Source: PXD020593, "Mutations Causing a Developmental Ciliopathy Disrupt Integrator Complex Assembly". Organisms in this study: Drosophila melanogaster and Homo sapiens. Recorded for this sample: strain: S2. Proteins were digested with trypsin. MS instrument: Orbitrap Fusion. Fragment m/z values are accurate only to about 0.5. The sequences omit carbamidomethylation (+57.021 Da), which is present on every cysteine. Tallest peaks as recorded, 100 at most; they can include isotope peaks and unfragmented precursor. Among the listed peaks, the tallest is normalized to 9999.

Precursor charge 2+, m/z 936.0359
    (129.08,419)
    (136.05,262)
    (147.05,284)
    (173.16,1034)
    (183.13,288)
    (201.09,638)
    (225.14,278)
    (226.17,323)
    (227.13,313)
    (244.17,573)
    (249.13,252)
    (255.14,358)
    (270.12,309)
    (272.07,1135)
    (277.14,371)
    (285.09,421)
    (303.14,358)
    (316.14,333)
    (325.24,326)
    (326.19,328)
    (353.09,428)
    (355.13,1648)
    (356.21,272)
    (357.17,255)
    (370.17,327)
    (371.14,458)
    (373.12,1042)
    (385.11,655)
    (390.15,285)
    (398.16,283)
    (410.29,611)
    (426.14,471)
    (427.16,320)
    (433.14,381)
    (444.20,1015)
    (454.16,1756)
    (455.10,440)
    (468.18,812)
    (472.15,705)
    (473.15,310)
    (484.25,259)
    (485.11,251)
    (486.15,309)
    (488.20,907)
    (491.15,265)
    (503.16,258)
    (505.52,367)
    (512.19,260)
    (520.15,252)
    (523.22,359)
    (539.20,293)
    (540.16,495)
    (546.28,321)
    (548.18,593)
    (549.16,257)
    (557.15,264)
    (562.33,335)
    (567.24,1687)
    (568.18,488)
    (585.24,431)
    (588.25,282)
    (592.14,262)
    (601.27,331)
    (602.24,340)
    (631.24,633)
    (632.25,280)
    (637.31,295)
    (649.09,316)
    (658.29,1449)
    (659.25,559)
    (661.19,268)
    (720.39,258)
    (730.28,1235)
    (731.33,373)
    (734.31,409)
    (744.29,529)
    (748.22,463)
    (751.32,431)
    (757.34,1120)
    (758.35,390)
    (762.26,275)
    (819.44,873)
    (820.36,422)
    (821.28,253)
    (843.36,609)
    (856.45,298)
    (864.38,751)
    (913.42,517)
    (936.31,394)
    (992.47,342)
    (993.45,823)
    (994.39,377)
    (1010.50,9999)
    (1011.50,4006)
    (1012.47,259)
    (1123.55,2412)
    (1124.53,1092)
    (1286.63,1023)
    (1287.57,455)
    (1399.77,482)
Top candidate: TVDGVLYLPGVVGLNNIK [high]
Formula: C86H143N21O25 | Monoisotopic mass: 1870.0564 Da | Error: +0.5 ppm | Explained intensity: 64% | Protein: Ubiquitin carboxyl-terminal hydrolase 39 (Usp39, Q9VWP1) | Residues: 148-165 | Neutral mass: 1870.057 Da | Order not shown by the fragments: T1-V2, N15-I17
Matched peaks: 129.08 y_1-H2O; 136.05 immonium Y; 147.05 y_1; 173.16 a_2; 183.13 b_2-H2O; 201.09 b_2; 316.14 b_3; 355.13 b_4-H2O; 373.12 b_4; 444.20 a_5; 454.16 b_5-H2O; 455.10 b_5-H2O isotope; 472.15 b_5; 488.20 y_4; 557.15 a_6; 567.24 b_6-H2O; 568.18 b_6-H2O isotope; 585.24 b_6; 601.27 y_5; 658.29 y_6; 659.25 y_6 isotope; 720.39 a_7; 730.28 b_7-H2O; 731.33 b_7-H2O isotope; 748.22 b_7; 757.34 y_7; 758.35 y_7 isotope; 843.36 b_8-H2O; 856.45 y_8; 913.42 y_9; 992.47 y_10-H2O; 993.45 y_10-NH3; 994.39 y_10-NH3 isotope; 1010.50 y_10; 1011.50 y_10 isotope; 1123.55 y_11; 1124.53 y_11 isotope; 1286.63 y_12; 1287.57 y_12 isotope; 1399.77 y_13